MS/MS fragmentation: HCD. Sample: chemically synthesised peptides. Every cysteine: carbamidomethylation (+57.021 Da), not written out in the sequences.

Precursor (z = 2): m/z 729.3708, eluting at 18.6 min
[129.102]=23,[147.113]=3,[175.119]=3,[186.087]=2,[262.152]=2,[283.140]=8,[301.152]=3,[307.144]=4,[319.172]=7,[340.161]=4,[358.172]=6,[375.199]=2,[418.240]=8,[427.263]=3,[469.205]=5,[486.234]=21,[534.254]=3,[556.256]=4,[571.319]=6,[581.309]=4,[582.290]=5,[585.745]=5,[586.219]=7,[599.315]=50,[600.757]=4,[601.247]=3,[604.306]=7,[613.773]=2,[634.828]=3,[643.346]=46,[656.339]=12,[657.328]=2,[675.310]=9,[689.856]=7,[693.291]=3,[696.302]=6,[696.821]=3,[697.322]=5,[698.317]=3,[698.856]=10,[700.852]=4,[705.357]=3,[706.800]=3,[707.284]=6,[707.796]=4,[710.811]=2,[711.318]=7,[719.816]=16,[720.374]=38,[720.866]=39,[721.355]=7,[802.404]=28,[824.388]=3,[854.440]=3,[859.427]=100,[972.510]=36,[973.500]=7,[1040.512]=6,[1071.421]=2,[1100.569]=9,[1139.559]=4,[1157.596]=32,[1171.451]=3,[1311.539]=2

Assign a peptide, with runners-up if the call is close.
GDKGQIGPTGEVGSR (prob. 99%)

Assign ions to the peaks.
175.119 is y1 | 186.087 is int. GQ | 262.152 is y2 | 283.140 is b3-H2O | 301.152 is b3 | 319.172 is y3 | 340.161 is b4-H2O | 358.172 is b4 | 418.240 is y4 | 469.205 is b5-NH3 | 486.234 is b5 | 571.319 is a6 | 581.309 is b6-H2O | 582.290 is b6-NH3 | 599.315 is b6 | 604.306 is y6 | 634.828 is y13-NH3²⁺ | 643.346 is y13²⁺ | 656.339 is b7 | 700.852 is y14²⁺ | 705.357 is y7 | 720.374 is parent-H2O²⁺ | 720.866 is parent-NH3²⁺ | 802.404 is y8 | 854.440 is b9 | 859.427 is y9 | 972.510 is y10 | 1040.512 is b11 | 1100.569 is y11 | 1139.559 is b12 | 1157.596 is y12

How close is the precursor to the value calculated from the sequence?
The error is 0.0 ppm relative to the theoretical m/z of 729.3708.

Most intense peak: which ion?
At m/z 859.427: y9, corresponding to the last 9 residues (GPTGEVGSR), charge 1+.